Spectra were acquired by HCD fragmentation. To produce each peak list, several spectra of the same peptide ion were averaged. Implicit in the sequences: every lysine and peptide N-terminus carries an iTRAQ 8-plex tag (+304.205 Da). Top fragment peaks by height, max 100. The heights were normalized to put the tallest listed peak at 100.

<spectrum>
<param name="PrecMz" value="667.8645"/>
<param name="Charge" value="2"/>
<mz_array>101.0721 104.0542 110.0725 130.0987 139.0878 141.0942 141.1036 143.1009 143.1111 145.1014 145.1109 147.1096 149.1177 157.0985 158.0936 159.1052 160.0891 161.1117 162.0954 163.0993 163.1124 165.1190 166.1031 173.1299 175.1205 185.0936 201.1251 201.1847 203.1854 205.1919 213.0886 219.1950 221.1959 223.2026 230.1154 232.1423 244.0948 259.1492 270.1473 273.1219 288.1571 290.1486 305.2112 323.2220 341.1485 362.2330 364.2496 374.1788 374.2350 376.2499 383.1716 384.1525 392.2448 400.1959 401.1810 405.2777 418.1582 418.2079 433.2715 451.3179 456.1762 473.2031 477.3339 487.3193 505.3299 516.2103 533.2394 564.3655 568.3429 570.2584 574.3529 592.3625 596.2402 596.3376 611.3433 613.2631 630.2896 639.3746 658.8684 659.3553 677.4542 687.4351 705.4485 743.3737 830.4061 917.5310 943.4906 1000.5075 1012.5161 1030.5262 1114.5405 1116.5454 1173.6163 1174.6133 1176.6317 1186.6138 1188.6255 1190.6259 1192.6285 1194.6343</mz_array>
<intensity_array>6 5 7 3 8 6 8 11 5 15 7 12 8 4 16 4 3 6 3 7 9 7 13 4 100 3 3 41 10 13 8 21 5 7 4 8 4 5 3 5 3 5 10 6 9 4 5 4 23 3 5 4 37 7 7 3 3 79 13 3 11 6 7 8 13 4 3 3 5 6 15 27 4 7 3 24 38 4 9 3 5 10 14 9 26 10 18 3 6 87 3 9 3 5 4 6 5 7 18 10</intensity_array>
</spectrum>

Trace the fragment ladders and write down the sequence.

Since the precursor at m/z 667.8645 has charge 2+, its neutral mass is 1333.714 Da.

y ions: C-terminus first, starting mass water plus a proton (19.018):
y1 175.1205: +156.1027 = R
y2 290.1486: +115.0281 = D
y3 418.2079: +128.0593 = Q
y4 533.2394: +115.0315 = D
y5 630.2896: +97.0502 = P
y6 743.3737: +113.0841 = L/I
y7 830.4061: +87.0324 = S
y8 943.4906: +113.0845 = L/I
From the final y ion to the whole peptide (MH+): 391.23 = S with the terminal +304.21

Reading from the N-terminal end, the b series starts at a proton (1.007):
b1 392.2448: +391.2375 = S with the terminal +304.21
b2 505.3299: +113.0851 = L/I
b3 592.3625: +87.0326 = S
b4 705.4485: +113.0860 = L/I
b6 917.5310: +212.0825 = a gap that fits D + P (order open)
(MH+ - H2O) less the final b ion: 399.18 = a gap (residues unknown)

The peptide SISIPDQDR is the match, with a theoretical mass of 1333.714 Da. Caveat: nothing in these steps tells L from I.

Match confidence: 99%
Ion assignments:
Imm-Q: 101.0721
y1-NH3: 158.0936
internal IS-CO: 173.1299
y1: 175.1205
internal PD-CO: 185.0936
internal IS: 201.1251
internal PD: 213.0886
internal DQ: 244.0948
y2-NH3: 273.1219
y2: 290.1486
whole tag: 305.2112
internal PDQ: 341.1485
a1: 364.2496
b1: 392.2448
y3-H2O: 400.1959
y3-NH3: 401.1810
y3: 418.2079
internal PDQD: 456.1762
a2: 477.3339
b2-H2O: 487.3193
b2: 505.3299
y4-NH3: 516.2103
y4: 533.2394
a3: 564.3655
b3-H2O: 574.3529
b3: 592.3625
y5-NH3: 613.2631
y5: 630.2896
prec-H2O(2+): 658.8684
prec-NH3(2+): 659.3553
a4: 677.4542
b4-H2O: 687.4351
b4: 705.4485
y6: 743.3737
y7: 830.4061
b6: 917.5310
y8: 943.4906